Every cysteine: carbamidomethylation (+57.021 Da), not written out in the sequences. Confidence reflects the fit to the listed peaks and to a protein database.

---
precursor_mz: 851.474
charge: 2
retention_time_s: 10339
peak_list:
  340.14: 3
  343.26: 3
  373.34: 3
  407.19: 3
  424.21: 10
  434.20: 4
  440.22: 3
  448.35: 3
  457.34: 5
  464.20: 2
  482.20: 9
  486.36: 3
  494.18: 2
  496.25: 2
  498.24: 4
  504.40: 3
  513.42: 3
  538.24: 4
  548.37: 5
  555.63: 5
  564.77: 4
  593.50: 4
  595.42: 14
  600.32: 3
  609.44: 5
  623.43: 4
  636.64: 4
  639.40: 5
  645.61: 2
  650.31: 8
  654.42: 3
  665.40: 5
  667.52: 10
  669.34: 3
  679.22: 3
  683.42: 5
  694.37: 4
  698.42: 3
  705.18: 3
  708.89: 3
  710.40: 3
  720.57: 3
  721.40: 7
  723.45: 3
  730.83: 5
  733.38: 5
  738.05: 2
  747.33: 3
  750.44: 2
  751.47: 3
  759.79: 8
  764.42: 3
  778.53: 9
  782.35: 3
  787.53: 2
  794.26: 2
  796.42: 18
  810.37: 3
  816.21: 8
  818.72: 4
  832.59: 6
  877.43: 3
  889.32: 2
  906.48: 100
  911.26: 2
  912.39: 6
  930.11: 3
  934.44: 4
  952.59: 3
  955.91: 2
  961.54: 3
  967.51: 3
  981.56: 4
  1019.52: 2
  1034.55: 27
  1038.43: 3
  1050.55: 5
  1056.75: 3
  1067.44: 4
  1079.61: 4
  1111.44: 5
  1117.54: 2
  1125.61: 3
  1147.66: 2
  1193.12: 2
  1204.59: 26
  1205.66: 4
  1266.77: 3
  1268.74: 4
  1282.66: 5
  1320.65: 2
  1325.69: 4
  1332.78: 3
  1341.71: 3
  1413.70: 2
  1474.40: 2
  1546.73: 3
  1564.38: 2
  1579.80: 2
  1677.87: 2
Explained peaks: 434.20 -> y(3) +VCR, 694.37 -> y(5) +FL, 906.48 -> y(7) +PD, 1034.55 -> y(8) +Q, 1147.66 -> y(9) +L, 1204.59 -> y(10) +G, 816.21 -> y(14)²⁺, 498.24 -> b(5), 796.42 -> b(8) +GLQ, 1268.74 -> b(12), 889.32 -> y(7)-NH3, 778.53 -> b(8)-H2O, 1205.66 -> y(10)+i
Candidate peptides:
* ALLSLGLQPDFLVCR - confident, 99%
Formula: C77H128N20O21S
Calculated monoisotopic mass: 1700.9284 Da
Share of listed intensity explained: 39%
Backbone bonds with an ion: 7 of 14
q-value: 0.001
Precursor neutral mass: 1700.933 Da
Order not shown by the fragments: L2-L5, P9-D10, F11-L12, V13-R15

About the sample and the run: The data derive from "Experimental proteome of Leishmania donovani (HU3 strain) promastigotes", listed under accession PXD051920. Source organism: Leishmania donovani. The sample: strain: HU3; material: promastigote cells; time: mid-logarithmic growth phase; medium: RPMI with 10% fetal bovine serum and hemin. Digested with trypsin. For these measurements the instrument was LTQ Orbitrap Velos. Fragment tolerance: 0.5 m/z.